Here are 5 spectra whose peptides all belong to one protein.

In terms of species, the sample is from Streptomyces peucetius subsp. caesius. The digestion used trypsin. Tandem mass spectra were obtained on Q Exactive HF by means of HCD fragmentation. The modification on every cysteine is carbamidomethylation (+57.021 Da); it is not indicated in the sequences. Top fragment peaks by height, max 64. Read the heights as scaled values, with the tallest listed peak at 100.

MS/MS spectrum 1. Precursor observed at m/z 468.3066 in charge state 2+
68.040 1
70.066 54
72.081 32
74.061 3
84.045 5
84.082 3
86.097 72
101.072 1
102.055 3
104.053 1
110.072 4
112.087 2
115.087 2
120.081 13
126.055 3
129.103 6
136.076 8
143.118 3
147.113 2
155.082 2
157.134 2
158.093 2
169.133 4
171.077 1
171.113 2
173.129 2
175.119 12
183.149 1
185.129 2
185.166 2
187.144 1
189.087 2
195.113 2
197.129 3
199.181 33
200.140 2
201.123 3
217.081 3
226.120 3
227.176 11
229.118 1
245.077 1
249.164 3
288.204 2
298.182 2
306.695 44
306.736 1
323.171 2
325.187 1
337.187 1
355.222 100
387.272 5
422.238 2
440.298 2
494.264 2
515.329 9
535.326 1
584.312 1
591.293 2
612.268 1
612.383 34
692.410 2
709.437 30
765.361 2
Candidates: {"LLPPQVLR": 0.99}
Fragment ions: 70.066 P immonium; 72.081 V immonium; 84.045 Q-NH3 immonium; 86.097 L/I immonium; 101.072 Q immonium; 112.087 R-NH3 immonium; 158.093 y(1)-NH3; 175.119 y(1); 195.113 int PP; 199.181 a(2); 226.120 int PQ; 227.176 b(2); 288.204 y(2); 298.182 y(5)-NH3 2+; 306.695 y(5) 2+; 323.171 int PPQ; 325.187 int PQV; 355.222 y(6) 2+; 387.272 y(3); 422.238 int PPQV; 515.329 y(4); 535.326 int PPQVL; 612.383 y(5); 692.410 y(6)-NH3; 709.437 y(6)

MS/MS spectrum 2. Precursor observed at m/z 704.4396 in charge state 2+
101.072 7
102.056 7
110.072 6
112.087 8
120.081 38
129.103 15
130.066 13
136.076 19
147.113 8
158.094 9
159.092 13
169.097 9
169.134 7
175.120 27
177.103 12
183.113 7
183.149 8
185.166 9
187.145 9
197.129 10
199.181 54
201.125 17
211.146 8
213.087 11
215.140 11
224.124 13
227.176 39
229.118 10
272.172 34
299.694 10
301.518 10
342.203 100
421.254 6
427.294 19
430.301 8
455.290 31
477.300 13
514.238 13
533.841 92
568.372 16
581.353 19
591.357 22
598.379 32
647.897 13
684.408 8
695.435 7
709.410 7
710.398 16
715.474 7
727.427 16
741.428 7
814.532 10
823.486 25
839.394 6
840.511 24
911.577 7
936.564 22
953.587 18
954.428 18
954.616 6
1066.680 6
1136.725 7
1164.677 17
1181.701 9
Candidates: {"LLDILLEGLRPR": 0.99}
Fragment ions: 102.056 E immonium; 112.087 R-NH3 immonium; 158.094 y(1)-NH3; 175.120 y(1); 199.181 a(2); 201.125 int LD-CO; 227.176 b(2); 229.118 int LD; 272.172 y(2); 342.203 b(3); 427.294 a(4); 455.290 b(4); 477.300 y(8) 2+; 533.841 y(9) 2+; 568.372 b(5); 581.353 y(5)-NH3; 591.357 y(10) 2+; 598.379 y(5); 647.897 y(11) 2+; 695.435 precursor-H2O 2+; 709.410 y(6)-H2O; 710.398 y(6)-NH3; 727.427 y(6); 823.486 y(7)-NH3; 840.511 y(7); 936.564 y(8)-NH3; 953.587 y(8); 1066.680 y(9); 1164.677 y(10)-NH3; 1181.701 y(10)

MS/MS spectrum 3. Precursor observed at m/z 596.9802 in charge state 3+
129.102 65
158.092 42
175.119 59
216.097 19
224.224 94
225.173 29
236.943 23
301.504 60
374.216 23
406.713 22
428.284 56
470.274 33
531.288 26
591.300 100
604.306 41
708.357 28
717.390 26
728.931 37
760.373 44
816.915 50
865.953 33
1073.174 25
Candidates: {"RIAEEETSRLTEQAR": 0.99}
Fragment ions: 158.092 y(1)-NH3; 175.119 y(1); 374.216 y(3); 470.274 b(4); 531.288 y(9) 2+; 591.300 precursor-NH3 3+; 604.306 y(5); 708.357 b(12) 2+; 717.390 y(6); 760.373 y(13) 2+; 816.915 y(14) 2+

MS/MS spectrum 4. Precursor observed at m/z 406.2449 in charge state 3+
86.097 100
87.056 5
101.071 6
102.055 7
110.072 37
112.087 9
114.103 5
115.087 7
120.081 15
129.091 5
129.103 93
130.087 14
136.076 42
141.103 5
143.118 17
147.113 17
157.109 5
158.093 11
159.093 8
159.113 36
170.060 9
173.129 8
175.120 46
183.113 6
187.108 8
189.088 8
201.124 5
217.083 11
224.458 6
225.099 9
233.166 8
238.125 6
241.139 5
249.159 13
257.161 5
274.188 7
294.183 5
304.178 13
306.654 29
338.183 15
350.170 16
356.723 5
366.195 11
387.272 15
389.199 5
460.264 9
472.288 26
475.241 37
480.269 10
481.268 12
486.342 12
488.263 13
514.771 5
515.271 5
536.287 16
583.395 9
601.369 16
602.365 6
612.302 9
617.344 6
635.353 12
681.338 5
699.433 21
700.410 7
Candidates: {"RFPSKDVLVR": 0.99}
Fragment ions: 86.097 L/I immonium; 112.087 R-NH3 immonium; 120.081 F immonium; 157.109 y(1)-H2O; 158.093 y(1)-NH3; 175.120 y(1); 257.161 y(2)-NH3; 274.188 y(2); 304.178 b(2); 356.723 y(6)-NH3 2+; 366.195 b(6) 2+; 387.272 y(3); 486.342 y(4); 488.263 b(4); 601.369 y(5)

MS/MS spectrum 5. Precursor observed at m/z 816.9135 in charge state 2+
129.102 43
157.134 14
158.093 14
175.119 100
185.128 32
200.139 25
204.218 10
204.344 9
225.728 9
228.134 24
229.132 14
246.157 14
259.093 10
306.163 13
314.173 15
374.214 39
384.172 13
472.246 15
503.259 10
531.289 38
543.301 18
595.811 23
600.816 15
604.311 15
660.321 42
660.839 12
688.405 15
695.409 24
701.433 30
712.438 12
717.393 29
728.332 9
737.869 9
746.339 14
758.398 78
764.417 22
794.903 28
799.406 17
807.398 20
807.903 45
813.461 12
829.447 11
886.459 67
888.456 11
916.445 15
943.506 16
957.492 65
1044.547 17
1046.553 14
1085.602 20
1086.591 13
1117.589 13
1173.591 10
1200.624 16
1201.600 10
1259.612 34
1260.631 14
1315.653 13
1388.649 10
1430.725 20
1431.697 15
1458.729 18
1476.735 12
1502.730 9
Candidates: {"IAEEETSRLTEQAR": 0.99}
Fragment ions: 157.134 a(2); 158.093 y(1)-NH3; 175.119 y(1); 185.128 b(2); 229.132 y(2)-NH3; 246.157 y(2); 259.093 int EE; 314.173 b(3); 374.214 y(3); 472.246 y(8)-NH3 2+; 503.259 y(4); 531.289 y(9) 2+; 595.811 y(10) 2+; 604.311 y(5); 660.321 y(11) 2+; 717.393 y(6); 807.903 precursor-H2O 2+; 916.445 b(8); 943.506 y(8)-NH3; 1044.547 y(9)-NH3; 1173.591 y(10)-NH3; 1259.612 b(11); 1430.725 a(13); 1431.697 y(12)-NH3; 1458.729 b(13); 1502.730 y(13)-NH3

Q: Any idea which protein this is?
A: TetR/AcrR family transcriptional regulator (OGH68_17250, A0ABY6IHS4).

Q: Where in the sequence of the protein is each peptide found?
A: RFPSKDVLVR (81-90), RIAEEETSRLTEQAR (91-105), IAEEETSRLTEQAR (92-105), LLPPQVLR (133-140), LLDILLEGLRPR (245-256).

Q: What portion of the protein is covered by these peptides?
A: That is 45 of 258 residues, so 17%.